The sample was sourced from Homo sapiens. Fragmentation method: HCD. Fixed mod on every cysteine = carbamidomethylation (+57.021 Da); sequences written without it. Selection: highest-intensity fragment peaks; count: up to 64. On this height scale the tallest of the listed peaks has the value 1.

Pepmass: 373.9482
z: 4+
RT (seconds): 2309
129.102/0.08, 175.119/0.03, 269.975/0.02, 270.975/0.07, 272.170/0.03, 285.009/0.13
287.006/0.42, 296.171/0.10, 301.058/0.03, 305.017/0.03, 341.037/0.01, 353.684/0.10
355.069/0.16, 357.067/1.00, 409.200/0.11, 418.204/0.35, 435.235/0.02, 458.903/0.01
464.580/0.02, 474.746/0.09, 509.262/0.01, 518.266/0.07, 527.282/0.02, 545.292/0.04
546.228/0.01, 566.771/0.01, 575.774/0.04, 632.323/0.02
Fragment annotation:
y1	175.119
y2	272.170
y3	435.235
y4++	296.171
y5++	353.684
y6++	418.204
y7++	474.746
y8++	518.266
y9++	575.774
y10++	632.323
y11+++	464.580
b5	545.292
y6-H2O++	409.200
y8-H2O++	509.262
y9-H2O++	566.771
b5-H2O	527.282
Candidate sequences:
1. TKIDSIEDRYPR 0.99
Theoretical neutral mass: 1491.7682 Da | Matched intensity: 35% | From protein: FAS-associated death domain protein (FADD, Q13158) | Protein's organism: Homo sapiens | Neutral mass: 1491.764 Da | Order not shown by the fragments: none